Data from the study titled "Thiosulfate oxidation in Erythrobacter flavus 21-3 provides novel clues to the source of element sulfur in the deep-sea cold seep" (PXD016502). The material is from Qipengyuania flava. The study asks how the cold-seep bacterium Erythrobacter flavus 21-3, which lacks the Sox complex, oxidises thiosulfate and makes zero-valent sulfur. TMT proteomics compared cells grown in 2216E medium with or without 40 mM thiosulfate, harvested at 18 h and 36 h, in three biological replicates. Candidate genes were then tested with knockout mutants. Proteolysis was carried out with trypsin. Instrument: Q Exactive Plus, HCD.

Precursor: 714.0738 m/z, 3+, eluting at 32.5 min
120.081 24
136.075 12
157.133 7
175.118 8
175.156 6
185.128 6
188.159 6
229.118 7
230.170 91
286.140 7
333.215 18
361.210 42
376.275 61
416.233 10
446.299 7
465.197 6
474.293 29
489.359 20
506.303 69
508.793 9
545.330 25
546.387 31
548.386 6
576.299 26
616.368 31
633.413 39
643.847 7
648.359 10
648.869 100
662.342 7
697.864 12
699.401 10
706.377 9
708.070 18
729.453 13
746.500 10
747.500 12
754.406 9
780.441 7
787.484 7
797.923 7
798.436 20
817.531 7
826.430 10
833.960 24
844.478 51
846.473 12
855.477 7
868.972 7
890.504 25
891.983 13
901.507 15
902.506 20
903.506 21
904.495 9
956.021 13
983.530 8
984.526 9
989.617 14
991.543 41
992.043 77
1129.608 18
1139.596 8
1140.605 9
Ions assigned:
  376.28 y1 +K[TMT6plex]
  489.36 y2 +L
  633.41 y4 +SG
  746.50 y5 +L
  817.53 y6 +A
  989.62 y8 +TA
  648.87 y11^2 +GID[Cation:Na]
  706.38 y12^2 +D
  798.44 y14^2 +AL
  833.96 y15^2 +A
  890.50 y16^2 +L
  361.21 b1 +[TMT6plex]-M
  474.29 b2 +L
  545.33 b3 +A
  616.37 b4 +A
  729.45 b5 +L
  844.48 b6 +D
  901.51 b7 +G
  697.86 y12-NH3^2
  754.41 y13-NH3^2
  333.22 a1
  446.30 a2
  708.07 p-H2O^3
  157.13 internal LA-CO
  185.13 internal LA
  229.12 internal LD
  286.14 internal LDG
  230.17 tag ion
Best match: [TMT6plex]-MLAALDGIDTAALSGLK[TMT6plex] + a sodium ion in place of a proton (+21.982 Da) (site open) (fairly confident)